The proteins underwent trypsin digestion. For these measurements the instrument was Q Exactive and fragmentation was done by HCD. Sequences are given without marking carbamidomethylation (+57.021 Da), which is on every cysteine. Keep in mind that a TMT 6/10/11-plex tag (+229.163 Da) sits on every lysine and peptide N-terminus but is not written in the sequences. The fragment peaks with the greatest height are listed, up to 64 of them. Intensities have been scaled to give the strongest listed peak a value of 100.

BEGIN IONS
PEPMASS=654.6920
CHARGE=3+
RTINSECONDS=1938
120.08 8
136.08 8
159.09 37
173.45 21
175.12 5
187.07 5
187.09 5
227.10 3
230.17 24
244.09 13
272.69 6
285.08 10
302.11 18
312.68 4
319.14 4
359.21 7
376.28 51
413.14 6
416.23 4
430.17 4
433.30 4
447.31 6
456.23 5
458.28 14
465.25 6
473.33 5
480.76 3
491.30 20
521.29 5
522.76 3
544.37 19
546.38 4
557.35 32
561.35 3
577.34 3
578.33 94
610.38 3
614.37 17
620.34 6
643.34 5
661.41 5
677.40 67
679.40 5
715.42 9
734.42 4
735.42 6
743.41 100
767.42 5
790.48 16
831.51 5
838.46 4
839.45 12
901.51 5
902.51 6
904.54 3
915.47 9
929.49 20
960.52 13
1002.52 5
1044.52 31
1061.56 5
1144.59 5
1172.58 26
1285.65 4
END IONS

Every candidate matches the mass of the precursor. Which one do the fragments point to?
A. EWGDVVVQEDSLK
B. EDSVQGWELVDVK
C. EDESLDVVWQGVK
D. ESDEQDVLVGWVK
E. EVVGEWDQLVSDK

Answer: E
Per candidate, the matched b and y ions number 3 for A, 2 for B, 2 for C, 2 for D and 14 for E.

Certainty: secure, 99%
Explained peaks:
* 376.28 = y1
* 491.30 = y2
* 578.33 = y3
* 677.40 = y4
* 790.48 = y5
* 359.21 = b1
* 458.28 = b2
* 557.35 = b3
* 614.37 = b4
* 743.41 = b5
* 929.49 = b6
* 1044.52 = b7
* 1172.58 = b8
* 1285.65 = b9
* 901.51 = y6-NH3
* 715.42 = a5
* 1144.59 = a8
* 187.07 = int. GE
* 244.09 = int. DQ
* 302.11 = int. WD
* 430.17 = int. WDQ
* 159.09 = immonium W
* 230.17 = tag ion
* 902.51 = y6-NH3 isotope